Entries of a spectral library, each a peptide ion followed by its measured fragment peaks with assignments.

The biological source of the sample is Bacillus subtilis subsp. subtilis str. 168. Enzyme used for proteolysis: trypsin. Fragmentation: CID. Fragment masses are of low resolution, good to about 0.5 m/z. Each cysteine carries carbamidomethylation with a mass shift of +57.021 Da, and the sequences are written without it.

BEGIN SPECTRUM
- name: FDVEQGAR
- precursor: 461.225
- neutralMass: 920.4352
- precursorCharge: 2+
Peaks
[175.1,46] [y1] [191.1,24] [217.0,180] [218.1,29] [228.1,35] [229.1,44] [y2-NH3] [235.0,148] [a2] [246.1,33] [263.0,459] [b2] [264.0,50]
[303.1,234] [y3] [304.2,46] [330.2,110] [y6²⁺] [334.1,30] [a3] [357.1,26] [362.1,152] [b3] [374.9,26] [390.2,25] [395.0,37] [403.4,30]
[406.1,32] [414.3,37] [418.7,102] [423.0,40] [431.2,420] [y4] [432.3,72] [y4 iso1] [438.9,30] [442.4,32] [443.4,72] [444.4,45]
[445.5,94] [446.4,49] [449.5,91] [452.0,368] [p-H2O²⁺] [452.8,151] [454.1,27] [473.3,36] [b4-H2O] [474.2,24] [477.6,26] [491.2,121] [b4]
[492.2,26] [b4 iso1] [519.3,84] [523.6,26] [530.9,27] [532.2,29] [559.7,64] [560.3,669] [y5] [561.3,151] [y5 iso1] [562.8,34] [581.5,42]
[591.5,24] [601.3,31] [b5-H2O] [611.5,26] [618.3,110] [619.3,134] [b5] [620.4,25] [b5 iso1] [630.8,29] [642.4,27] [659.4,999] [y6] [660.3,211] [y6 iso1]
[691.4,53] [747.3,37] [b7] [774.5,142] [y7] [775.4,45] [y7 iso1]
END SPECTRUM
Assignment confidence: firm, 99%